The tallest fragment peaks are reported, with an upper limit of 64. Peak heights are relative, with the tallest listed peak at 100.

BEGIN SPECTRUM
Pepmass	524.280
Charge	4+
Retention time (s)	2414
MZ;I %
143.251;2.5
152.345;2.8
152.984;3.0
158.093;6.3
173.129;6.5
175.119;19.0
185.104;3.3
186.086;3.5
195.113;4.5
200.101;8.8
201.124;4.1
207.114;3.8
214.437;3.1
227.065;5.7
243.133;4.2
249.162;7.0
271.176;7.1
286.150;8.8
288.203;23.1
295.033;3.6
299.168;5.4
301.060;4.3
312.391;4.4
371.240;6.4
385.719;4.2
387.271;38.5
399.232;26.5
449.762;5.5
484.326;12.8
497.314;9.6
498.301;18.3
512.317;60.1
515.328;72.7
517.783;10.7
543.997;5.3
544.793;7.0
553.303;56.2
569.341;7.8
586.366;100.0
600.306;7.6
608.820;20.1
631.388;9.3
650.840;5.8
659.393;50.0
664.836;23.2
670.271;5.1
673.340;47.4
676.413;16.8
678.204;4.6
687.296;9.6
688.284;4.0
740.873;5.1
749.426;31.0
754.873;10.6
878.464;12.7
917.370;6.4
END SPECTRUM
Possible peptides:
#1 RELIFKEDGQEYAQVLR	high, 99%
Modifications: none
Theoretical neutral mass: 2093.0906 Da
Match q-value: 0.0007
Neutral mass: 2093.091 Da
Assigned peaks:
mz,ion
175.119,y1+
288.203,y2+
387.271,y3+
515.328,y4+
586.366,y5+
749.426,y6+
878.464,y7+
286.150,b2+
399.232,b3+
512.317,b4+
659.393,b5+
544.793,b9++
608.820,b10++
673.340,b11++
754.873,b12++
158.093,y1-NH3+
271.176,y2-NH3+
498.301,y4-NH3+
569.341,y5-NH3+
449.762,b7-H2O++
600.306,b10-NH3++
371.240,a3+
484.326,a4+
631.388,a5+
186.086,internal GQ
200.101,internal AQ
243.133,internal EL
299.168,internal AQV

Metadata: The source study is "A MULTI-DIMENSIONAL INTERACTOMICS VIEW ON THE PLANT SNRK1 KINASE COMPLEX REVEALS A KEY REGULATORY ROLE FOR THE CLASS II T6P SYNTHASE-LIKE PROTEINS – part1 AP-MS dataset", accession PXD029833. The sample was sourced from Arabidopsis thaliana. enzyme=trypsin.